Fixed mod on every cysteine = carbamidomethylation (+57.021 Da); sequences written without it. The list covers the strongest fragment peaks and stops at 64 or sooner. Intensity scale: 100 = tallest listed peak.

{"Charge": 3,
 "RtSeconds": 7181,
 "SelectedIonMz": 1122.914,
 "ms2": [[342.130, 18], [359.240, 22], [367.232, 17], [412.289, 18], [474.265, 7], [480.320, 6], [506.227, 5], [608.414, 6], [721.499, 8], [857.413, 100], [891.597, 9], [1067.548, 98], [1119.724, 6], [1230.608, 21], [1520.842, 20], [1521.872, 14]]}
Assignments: 342.13 int. PDE | 359.24 y3 | 367.23 int. GIPV | 412.29 b4 | 474.27 y4 | 480.32 int. PVIGI | 608.41 b6 | 721.50 b7 | 857.41 y8 | 891.60 b9 | 1067.55 y10 | 1119.72 b11 | 1230.61 y11 | 1520.84 b15
Sequence: KLGIPVIGILDTNADPDEFQYPIPGNDDAIR
Certainty: 90%
Modified residues: none
Formula: C151H236N38O49
Explained intensity: 95%
Bonds covered: 11 of 30
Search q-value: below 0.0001
Measured neutral mass: 3365.720 Da
Order not fixed by the main ion series: K1-I4, P5-V6, G8-I9, L10-D11, T12-D15, P16-Q20, P22-I23, P24-D27, A29-R31

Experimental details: Sample source (organism): Microbacterium sp. LEw-1055. Recorded for this sample: strain: Viu22. The protease used was trypsin. Instrument: Q Exactive HF.